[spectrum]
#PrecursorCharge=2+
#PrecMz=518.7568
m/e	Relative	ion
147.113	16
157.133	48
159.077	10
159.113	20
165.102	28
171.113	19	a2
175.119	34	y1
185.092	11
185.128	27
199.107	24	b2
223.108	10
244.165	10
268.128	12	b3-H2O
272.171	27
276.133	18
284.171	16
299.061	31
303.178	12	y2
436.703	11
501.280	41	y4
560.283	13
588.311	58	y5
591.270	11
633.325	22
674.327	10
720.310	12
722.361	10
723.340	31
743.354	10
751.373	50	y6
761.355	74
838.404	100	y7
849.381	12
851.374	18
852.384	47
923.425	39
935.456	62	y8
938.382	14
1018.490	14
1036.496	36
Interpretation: TPSYSPTQR, probability 99%
PTMs: none
Formula: C44H69N13O16
Monoisotopic mass: 1035.4985 Da
Precursor mass error: +0.5 ppm
Share of listed intensity explained: 39%
Bonds covered: 7 of 8
Source protein: Histone-lysine N-methyltransferase 2A (KMT2A, Q03164)
Taxon: Homo sapiens
Precursor neutral mass: 1035.499 Da
Order not shown by the fragments: P6-T7

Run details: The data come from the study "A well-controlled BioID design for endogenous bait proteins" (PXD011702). The biological material was derived from Homo sapiens. Experimental condition: strain: HCT116; material: cells; treatment: doxorubicin and biotin; dose: doxorubicin 1 µM; biotin 50 µM; time: 24 h; medium: McCoy's 5A with dialyzed FBS; extract: streptavidin enrichment of biotinylated proteins. The protease here was trypsin. For these measurements the instrument was Q Exactive. These are deconvoluted peaks, so an ion of higher charge, the precursor included, can appear at its 1+ m/z.